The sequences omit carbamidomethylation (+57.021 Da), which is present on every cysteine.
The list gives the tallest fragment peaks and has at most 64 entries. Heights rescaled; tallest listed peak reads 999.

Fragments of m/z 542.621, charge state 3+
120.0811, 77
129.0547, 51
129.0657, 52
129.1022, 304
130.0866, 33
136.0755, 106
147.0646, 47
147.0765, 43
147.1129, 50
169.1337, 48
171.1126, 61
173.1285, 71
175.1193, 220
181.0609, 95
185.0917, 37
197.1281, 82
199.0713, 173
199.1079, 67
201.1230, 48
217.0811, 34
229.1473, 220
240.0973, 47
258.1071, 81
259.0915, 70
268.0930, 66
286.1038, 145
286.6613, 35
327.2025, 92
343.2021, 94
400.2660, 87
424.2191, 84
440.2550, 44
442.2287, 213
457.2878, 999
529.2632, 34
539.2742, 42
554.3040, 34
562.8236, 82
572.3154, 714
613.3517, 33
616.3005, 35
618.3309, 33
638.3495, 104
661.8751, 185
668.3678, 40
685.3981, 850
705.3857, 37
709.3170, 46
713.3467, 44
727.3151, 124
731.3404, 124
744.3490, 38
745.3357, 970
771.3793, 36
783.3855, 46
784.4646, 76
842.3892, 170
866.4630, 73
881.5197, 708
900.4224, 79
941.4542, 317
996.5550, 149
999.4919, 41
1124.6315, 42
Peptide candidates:
1) [Acetyl]-SSSPTKDPVLDGPKR (prob. 0.99)
Backbone bonds with an ion: 12 of 14
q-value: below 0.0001
From protein: Uncharacterized protein (SMACR_00458, A0A8S8ZR84)
Position in protein: 2-16
Precursor neutral mass: 1624.841 Da
Peak annotations: y(1) = 175.1193, y(3) = 400.2660, y(4) = 457.2878, y(4)^2+ = 229.1473, y(5) = 572.3154, y(5)^2+ = 286.6613, y(6) = 685.3981, y(6)^2+ = 343.2021, y(7) = 784.4646, y(8) = 881.5197, y(9) = 996.5550, y(10) = 1124.6315, y(10)^2+ = 562.8236, y(11)^2+ = 613.3517, y(12)^2+ = 661.8751, y(13)^2+ = 705.3857, b(2) = 217.0811, b(7) = 745.3357, b(8) = 842.3892, b(9) = 941.4542, y(5)-H2O = 554.3040, y(6)-NH3 = 668.3678, b(2)-H2O = 199.0713, b(3)-H2O = 286.1038, PV-CO internal = 169.1337, PT-CO internal = 171.1126, SP internal = 185.0917, PV internal = 197.1281, PT internal = 199.1079, PTK internal = 327.2025, PTKD internal = 442.2287, PTKDPV internal = 638.3495

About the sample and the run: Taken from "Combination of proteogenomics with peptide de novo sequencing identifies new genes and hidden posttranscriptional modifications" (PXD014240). The sample comes from Sordaria macrospora. Conditions of this sample: strain: R19027 (wild type); genotype: wild type; genome: PRJNA391581; material: mycelium; time: 7 days; medium: BMM liquid medium; method: trypsin digestion, pH 8. Protein digestion was performed with trypsin.